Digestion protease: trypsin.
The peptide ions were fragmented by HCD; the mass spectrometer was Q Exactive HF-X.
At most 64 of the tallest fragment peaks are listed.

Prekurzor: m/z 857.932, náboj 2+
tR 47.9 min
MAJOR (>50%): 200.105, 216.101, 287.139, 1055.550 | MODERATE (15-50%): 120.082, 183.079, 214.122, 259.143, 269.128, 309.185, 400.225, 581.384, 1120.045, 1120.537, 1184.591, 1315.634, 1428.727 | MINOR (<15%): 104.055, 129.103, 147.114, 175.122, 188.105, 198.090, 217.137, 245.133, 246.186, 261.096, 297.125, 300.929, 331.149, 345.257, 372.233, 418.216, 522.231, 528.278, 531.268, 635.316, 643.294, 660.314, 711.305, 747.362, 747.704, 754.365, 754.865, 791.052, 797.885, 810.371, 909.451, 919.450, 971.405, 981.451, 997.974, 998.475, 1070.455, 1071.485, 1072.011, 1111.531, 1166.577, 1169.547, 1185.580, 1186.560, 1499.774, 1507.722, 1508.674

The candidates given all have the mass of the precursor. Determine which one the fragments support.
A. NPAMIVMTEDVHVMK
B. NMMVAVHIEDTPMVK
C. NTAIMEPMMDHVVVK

C, namely NTAIMEPMMDHVVVK.

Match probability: 99%
Assigned peaks: 104.055 imm M; 129.103 y1-H2O+; 147.114 y1+; 188.105 a2+; 198.090 b2-H2O+; 216.101 b2+; 245.133 int(IM); 246.186 y2+; 259.143 a3+; 261.096 int(ME); 269.128 b3-H2O+; 287.139 b3+; 345.257 y3+; 400.225 b4+; 528.278 y9++; 531.268 b5+; 581.384 y5+; 660.314 b6+; 711.305 int(PMMDHV); 1055.550 y9+; 1166.577 y10-H2O+; 1184.591 y10+; 1315.634 y11+; 1428.727 y12+; 1499.774 y13+